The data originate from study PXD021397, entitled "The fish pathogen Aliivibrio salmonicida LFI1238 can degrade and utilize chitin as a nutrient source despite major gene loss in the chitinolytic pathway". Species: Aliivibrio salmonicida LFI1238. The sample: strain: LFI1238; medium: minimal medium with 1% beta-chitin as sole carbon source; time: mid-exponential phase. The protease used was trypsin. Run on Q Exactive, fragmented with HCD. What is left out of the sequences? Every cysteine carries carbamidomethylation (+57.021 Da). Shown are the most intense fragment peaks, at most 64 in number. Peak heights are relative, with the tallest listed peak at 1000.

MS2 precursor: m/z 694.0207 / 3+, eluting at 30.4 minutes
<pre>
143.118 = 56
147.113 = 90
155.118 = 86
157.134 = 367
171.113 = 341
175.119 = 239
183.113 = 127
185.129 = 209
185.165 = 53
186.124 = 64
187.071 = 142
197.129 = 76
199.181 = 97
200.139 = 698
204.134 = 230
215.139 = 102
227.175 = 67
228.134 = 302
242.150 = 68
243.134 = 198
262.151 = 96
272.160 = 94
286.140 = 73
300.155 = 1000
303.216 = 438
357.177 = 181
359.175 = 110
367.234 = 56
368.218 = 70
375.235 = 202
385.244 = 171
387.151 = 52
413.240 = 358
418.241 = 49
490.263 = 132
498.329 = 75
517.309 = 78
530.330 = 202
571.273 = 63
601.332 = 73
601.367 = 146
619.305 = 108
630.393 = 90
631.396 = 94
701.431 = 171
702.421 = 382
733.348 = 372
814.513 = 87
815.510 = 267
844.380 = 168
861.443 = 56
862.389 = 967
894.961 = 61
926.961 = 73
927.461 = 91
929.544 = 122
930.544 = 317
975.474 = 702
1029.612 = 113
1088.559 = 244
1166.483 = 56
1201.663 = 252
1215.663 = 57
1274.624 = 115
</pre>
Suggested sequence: NLMSSM[+15.9949]GKGDEVLTAGGLVGK
Match probability: 98%
Mods: oxidation on M6
Molecular formula: C86H150N24O31S2
Error: +3.0 ppm
Matched intensity: 23%
Backbone bonds with an ion: 9 of 20
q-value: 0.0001
Organism: Aliivibrio salmonicida
Precursor neutral mass: 2079.040 Da
Order taken from the database: N1-L2, S4-K8, G9-E11, V12-L13, G16-V19
Matched peaks: y1+ (147.113); y2-H2O+ (186.124); a2+ (200.139); y2+ (204.134); b2+ (228.134); b3+ (359.175); int. VLTA (385.244); y6+ (530.330); y7+ (601.367); y8+ (702.421); y18++ (861.443); y19-CH4SO++ (894.961); y19++ (926.961); y19++ 13C (927.461); b11+ (1166.483); y13+ (1215.663)